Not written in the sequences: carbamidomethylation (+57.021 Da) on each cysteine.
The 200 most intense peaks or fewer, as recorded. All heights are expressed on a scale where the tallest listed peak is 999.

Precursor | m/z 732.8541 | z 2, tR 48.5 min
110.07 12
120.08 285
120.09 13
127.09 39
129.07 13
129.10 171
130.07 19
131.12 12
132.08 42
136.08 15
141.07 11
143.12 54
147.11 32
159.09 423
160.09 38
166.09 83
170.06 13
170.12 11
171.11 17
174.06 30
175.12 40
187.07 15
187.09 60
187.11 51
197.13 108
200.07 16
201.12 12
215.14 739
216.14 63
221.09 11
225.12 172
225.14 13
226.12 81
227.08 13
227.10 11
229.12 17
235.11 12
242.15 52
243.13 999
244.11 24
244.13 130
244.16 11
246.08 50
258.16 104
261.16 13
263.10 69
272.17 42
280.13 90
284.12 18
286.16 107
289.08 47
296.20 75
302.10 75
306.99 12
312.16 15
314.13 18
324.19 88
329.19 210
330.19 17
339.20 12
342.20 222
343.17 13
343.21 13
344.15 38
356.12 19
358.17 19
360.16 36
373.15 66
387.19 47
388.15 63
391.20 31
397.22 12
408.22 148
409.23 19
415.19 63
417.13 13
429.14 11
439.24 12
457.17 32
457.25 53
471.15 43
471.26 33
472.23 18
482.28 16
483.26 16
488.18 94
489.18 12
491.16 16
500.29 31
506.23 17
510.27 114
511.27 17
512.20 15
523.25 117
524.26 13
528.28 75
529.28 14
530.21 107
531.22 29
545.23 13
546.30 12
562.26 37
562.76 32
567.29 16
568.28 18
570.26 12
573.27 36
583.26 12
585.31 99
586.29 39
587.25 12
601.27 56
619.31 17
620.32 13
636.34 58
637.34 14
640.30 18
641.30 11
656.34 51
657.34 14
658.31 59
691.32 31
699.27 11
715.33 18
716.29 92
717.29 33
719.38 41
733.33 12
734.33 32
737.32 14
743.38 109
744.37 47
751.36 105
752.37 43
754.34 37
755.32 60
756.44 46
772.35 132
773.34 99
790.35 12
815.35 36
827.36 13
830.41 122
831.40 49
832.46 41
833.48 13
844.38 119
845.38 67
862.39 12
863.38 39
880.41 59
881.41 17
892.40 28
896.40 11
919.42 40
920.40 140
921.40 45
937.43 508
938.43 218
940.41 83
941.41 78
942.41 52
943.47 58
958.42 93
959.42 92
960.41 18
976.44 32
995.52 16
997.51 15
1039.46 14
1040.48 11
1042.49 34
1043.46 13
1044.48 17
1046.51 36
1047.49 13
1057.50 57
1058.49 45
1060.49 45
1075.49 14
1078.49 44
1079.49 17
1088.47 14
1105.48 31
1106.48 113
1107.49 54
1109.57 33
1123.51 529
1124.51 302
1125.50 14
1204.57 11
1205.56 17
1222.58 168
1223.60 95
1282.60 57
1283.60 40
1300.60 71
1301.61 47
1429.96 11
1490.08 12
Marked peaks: y1 (166.09), y2 (280.13), y3 (408.22), y4 (523.25), y5 (636.34), y6 (751.36), y7 (880.41), y8 (937.43), y9 (1123.51), y9++ (562.26), y10 (1222.58), b2 (243.13), b3 (342.20), b4 (528.28), b5 (585.31), y2-NH3 (263.10), y3-NH3 (391.20), y4-NH3 (506.23), y5-NH3 (619.31), y7-H2O (862.39), y7-NH3 (863.38), y8-H2O (919.42), y8-NH3 (920.40), y9-H2O (1105.48), y9-NH3 (1106.48), y10-H2O (1204.57), y10-NH3 (1205.56), b2-H2O (225.12), b3-H2O (324.19), b4-H2O (510.27), b5-H2O (567.29), b9-H2O (1039.46), b11-NH3 (1282.60), a2 (215.14), a4 (500.29), GE internal (187.07), DL-CO internal (201.12), DL internal (229.12), WG internal (244.11), DK internal (244.13), VW-CO internal (258.16), VW internal (286.16), GED internal (302.10), DLD internal (344.15), DKN internal (358.17), WGE internal (373.15), GEDL internal (415.19), LDKN internal (471.26), WGED internal (488.18), immonium F (120.08), immonium W (159.09), immonium W 13C (160.09), a2 13C (216.14), b3 13C (343.21), y3 13C (409.23), WGED internal 13C (489.18), b4-H2O 13C (511.27), y4 13C (524.26), b4 13C (529.28), y9++ 13C (562.76), y5-NH3 13C (620.32), y5 13C (637.34), y6 13C (752.37), y7 13C (881.41), y8-NH3 13C (921.40), y8 13C (938.43), y9 13C (1124.51), y9 13C2 (1125.50), b11-NH3 13C (1283.60)
Suggested sequence: ELVWGEDLDKNF
Confidence: high
Calculated mass: 1463.6933 Da | From protein: Protein-lysine methyltransferase METTL21C (METTL21C, Q5VZV1) | Taxon: Homo sapiens | Precursor neutral mass: 1463.694 Da | Residues whose order the peaks leave open: E1-L2

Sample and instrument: The sample was sourced from Homo sapiens. Ion dissociation was performed by HCD.